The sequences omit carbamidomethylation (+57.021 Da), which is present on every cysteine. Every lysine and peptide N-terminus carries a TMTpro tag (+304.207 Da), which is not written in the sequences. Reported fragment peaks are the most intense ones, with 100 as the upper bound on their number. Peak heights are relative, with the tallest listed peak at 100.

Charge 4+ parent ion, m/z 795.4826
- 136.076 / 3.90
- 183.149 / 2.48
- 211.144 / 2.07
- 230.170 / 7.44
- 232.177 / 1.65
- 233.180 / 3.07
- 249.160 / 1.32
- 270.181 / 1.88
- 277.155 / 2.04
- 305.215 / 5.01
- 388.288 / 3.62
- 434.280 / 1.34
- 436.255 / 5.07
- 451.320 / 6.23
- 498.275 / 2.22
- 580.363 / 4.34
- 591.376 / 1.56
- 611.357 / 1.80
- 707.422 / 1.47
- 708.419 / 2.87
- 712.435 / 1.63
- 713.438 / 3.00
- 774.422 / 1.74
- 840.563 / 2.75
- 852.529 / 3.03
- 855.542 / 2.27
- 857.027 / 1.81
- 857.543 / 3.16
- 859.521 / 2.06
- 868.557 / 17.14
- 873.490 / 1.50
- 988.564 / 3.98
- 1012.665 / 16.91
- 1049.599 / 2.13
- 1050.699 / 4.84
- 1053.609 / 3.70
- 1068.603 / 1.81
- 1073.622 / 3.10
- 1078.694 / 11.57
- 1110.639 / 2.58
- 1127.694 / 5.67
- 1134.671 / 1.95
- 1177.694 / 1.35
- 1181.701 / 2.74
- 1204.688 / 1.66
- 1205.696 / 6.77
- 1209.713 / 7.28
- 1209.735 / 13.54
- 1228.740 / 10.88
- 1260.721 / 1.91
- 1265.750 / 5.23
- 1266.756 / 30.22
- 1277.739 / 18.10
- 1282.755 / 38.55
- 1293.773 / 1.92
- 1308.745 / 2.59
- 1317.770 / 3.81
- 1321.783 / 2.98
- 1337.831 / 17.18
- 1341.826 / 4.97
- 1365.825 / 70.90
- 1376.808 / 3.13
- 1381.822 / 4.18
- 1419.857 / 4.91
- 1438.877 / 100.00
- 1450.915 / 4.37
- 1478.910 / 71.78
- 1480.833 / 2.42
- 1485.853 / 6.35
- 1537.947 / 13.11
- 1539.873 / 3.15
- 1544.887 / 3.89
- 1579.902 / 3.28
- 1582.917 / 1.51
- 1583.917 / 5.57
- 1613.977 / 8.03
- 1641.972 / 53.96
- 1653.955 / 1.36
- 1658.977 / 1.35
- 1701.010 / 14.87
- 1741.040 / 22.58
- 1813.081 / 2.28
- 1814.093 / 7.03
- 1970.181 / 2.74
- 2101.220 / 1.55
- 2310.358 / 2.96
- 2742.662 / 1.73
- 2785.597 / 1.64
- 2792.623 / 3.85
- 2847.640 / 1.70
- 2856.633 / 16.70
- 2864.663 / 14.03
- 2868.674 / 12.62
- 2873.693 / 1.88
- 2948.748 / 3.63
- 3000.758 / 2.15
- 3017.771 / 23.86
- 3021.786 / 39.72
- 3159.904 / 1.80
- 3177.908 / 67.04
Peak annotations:
451.320 y1+
580.363 y2+
1012.665 y3+
1127.694 y4+
1228.740 y5+
1341.826 y6+
1438.877 y7+
1537.947 y8+
1701.010 y9+
1814.093 y10+
1970.181 y12+
2101.220 y13+
436.255 b1+
868.557 b2+
1078.694 b4+
1209.735 b5+
1266.756 b6+
1365.825 b7+
1478.910 b8+
1641.972 b9+
1741.040 b10+
840.563 a2+
1050.699 a4+
1337.831 a7+
1450.915 a8+
1613.977 a9+
183.149 int PL-CO
211.144 int PL
249.160 int IY-CO
270.181 int GVI
277.155 int IY
498.275 int PLMGV
611.357 int PLMGVI
859.521 int PLTDK
988.564 int PLTDKE
136.076 Y immonium
305.215 tag ion
Interpretation: MKPLMGVIYVPLTDKEK
Confidence in the match: 0.99
PTMs: only the fixed ones; Chemical formula: C122[13C]28H252N24[15N]8O36S2; Bond coverage: 15 of 16; Protein match: Protein-L-isoaspartate(D-aspartate) O-methyltransferase (Pcmt1, P22062); Species: Rattus norvegicus; Observed mass: 3177.901 Da; Order not shown by the fragments: P3-L4

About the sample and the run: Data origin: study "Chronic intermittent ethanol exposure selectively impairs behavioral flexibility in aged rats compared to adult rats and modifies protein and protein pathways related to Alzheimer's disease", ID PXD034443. This sample is of Rattus norvegicus origin. The sample: material: hippocampus; time: young adult (8 weeks old at start); tmt mix: ethanol gavage and water gavage rats; fraction: 3. Proteolysis: trypsin. MS/MS acquired on Q Exactive HF.